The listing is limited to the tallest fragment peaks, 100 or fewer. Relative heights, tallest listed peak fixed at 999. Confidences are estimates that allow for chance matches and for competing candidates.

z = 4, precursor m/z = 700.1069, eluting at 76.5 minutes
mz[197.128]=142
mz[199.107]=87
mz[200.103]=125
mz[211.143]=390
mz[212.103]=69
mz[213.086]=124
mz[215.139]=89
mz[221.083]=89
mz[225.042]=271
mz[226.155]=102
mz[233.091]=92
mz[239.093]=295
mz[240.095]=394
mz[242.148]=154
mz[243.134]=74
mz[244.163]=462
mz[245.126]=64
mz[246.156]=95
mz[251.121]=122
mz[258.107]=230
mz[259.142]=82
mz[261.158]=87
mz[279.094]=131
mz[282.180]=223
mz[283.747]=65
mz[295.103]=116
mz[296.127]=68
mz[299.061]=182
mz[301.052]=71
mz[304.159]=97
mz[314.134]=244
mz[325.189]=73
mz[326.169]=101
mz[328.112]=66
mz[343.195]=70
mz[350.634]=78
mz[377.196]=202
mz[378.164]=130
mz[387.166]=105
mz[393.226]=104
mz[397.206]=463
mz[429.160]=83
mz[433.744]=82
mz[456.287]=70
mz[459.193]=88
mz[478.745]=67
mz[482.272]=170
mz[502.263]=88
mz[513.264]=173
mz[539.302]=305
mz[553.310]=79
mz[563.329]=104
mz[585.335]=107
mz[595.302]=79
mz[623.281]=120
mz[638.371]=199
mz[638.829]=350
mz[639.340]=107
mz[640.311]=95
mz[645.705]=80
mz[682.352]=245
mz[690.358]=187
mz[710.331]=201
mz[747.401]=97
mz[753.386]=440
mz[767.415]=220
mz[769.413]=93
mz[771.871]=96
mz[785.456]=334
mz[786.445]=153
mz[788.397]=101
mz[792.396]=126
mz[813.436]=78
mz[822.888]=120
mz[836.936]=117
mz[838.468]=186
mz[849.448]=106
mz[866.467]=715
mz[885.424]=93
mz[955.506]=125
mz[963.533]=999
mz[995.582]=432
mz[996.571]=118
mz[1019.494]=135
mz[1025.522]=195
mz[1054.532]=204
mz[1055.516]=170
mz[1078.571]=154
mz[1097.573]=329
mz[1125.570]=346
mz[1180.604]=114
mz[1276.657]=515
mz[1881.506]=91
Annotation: 246.16 y2 +AR, 539.30 y5 +GHV, 638.37 y6 +V, 767.42 y7 +E, 963.53 y9 +PV, 482.27 y9^2, 1078.57 y10 +D, 1276.66 y12 +PT, 638.83 y12^2, 788.40 y15^2 +IAD, 836.94 y16^2 +P, 553.31 b5, 682.35 b6 +E, 753.39 b7 +A, 377.20 b7^2, 866.47 b8 +L, 433.74 b8^2, 1054.53 b10 +MG, 1125.57 b11 +A, 849.45 b8-17, 1097.57 a11, 282.18 int(API), 314.13 int(DPT), 326.17 int(PVE), 393.23 int(VGHV), 397.21 int(GPIE), 429.16 int(DPTD)
Suggested sequence: RGPIEEALMGAPIADPTDPVEVGHVAR
Probability correct: 99%
Formula: C121H197N35O39S | Calculated mass: 2796.4229 Da | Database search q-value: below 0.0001 | Observed mass: 2796.398 Da

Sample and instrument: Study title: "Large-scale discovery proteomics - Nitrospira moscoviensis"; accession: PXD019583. The sample comes from Nitrospira moscoviensis. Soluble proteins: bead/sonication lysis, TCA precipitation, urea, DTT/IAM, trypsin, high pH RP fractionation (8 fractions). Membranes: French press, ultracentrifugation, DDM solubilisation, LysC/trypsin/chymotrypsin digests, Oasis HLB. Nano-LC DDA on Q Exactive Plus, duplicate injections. Sample details: run type: fraction series; strain: M-1; genome: NZ_CP011801.1; material: cells; medium: NOB mineral salts medium with nitrite; setting: membrane bioreactor, steady state; extract: soluble protein fraction, high pH reversed-phase fractionated; fraction: high pH fraction 6. The protease here was trypsin.